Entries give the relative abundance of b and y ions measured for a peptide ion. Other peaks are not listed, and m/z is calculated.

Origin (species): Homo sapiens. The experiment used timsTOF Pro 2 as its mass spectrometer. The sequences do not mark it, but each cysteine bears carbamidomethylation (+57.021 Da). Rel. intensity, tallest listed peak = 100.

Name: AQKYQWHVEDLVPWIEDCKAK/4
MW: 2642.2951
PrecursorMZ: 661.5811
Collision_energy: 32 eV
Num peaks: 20
218.150 88 y2
346.245 84 y3
506.276 14 y4
525.258 100 y8++
573.784 15 y9++
585.788 40 b9++
621.302 34 y5
623.318 34 y10++
643.302 33 b10++
699.844 29 b11++
749.378 36 b12++
750.345 30 y6
797.904 71 b13++
863.429 29 y7
942.458 41 b7
1049.508 29 y8
1146.561 64 y9
1170.569 70 b9
1285.596 32 b10
1398.680 30 b11

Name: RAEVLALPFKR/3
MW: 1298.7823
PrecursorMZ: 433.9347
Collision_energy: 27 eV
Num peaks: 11
274.171 62 y4++
303.214 17 y2
357.188 17 b3
450.282 27 y3
456.257 26 b4
547.335 62 y4
569.341 33 b5
640.378 100 b6
660.419 11 y5
731.456 28 y6
753.462 5 b7

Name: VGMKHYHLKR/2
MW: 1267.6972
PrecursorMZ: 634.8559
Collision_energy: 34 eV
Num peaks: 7
416.298 82 y3
553.357 71 y4
716.420 84 y5
853.414 20 b7
853.479 22 y6
1094.593 100 b9
1112.615 51 y8

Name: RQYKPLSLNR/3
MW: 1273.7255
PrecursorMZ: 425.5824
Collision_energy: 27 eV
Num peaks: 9
285.167 93 b2
289.162 18 y2
402.246 17 y3
437.251 40 b7++
448.230 93 b3
489.278 100 y4
576.325 17 b4
602.362 73 y5
699.415 38 y6

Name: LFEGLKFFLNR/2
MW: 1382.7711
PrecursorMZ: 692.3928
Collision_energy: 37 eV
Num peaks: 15
261.160 31 b2
289.162 100 y2
390.202 9 b3
402.246 30 y3
447.224 38 b4
549.314 62 y4
560.308 22 b5
696.383 54 y5
824.478 66 y6
835.471 34 b7
937.562 20 y7
982.540 24 b8
994.583 84 y8
1123.626 71 y9
1270.694 18 y10

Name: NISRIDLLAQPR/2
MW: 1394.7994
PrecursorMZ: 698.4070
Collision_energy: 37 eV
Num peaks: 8
315.166 26 b3
471.267 43 y4
584.352 100 y5
697.436 40 y6
699.378 28 b6
812.462 11 y7
925.547 23 y8
1124.642 26 b10

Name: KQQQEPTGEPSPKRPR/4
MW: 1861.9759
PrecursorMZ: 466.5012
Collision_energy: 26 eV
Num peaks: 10
257.161 73 b2
327.214 95 y5++
385.219 67 b3
419.256 80 y7++
512.288 51 y9++
513.278 57 b4
562.812 42 y10++
611.339 100 y11++
642.321 31 b5
837.505 12 y7

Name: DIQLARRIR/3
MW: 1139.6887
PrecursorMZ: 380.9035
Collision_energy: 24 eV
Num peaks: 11
288.203 31 y2
336.225 43 y5++
357.177 14 b3
392.767 31 y6++
427.254 93 b7++
444.304 41 y3
456.796 100 y7++
470.261 21 b4
483.796 49 b8++
513.338 41 y8++
671.442 25 y5

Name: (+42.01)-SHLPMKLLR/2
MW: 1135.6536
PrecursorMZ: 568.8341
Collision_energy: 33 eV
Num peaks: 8
267.109 74 b2
380.193 19 b3
401.287 10 y3
477.246 9 b4
529.382 23 y4
660.423 4 y5
757.475 100 y6
870.559 35 y7

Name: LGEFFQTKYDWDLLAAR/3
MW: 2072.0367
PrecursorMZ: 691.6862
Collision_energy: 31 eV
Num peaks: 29
246.156 59 y2
300.155 17 b3
317.193 50 y3
422.737 33 y7++
430.277 13 y4
447.224 62 b4
543.361 58 y5
557.782 68 b9++
561.783 64 y9++
594.292 55 b5
615.295 63 b10++
625.830 93 y10++
658.388 86 y6
676.354 13 y11++
722.351 13 b6
740.383 100 y12++
813.917 80 y13++
823.398 16 b7
844.468 28 y7
887.452 70 y14++
951.493 16 b8
951.973 30 y15++
959.495 53 y8
980.484 54 y16++
1114.557 34 b9
1122.558 34 y9
1229.584 50 b10
1250.653 30 y10
1351.700 82 y11

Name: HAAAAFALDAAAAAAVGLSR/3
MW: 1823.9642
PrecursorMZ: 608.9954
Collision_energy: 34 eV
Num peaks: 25
262.151 37 y2
280.140 17 b3
320.664 23 b7++
377.206 100 b8++
408.240 40 y9++
422.215 8 b5
432.257 31 y4
434.719 28 b9++
470.238 38 b10++
505.756 36 b11++
531.325 19 y5
541.275 22 b12++
569.283 64 b6
602.362 35 y6
640.320 50 b7
673.399 29 y7
744.436 29 y8
753.404 38 b8
815.473 18 y9
868.431 16 b9
886.510 52 y10
939.468 16 b10
957.548 23 y11
1072.575 32 y12
1081.542 9 b12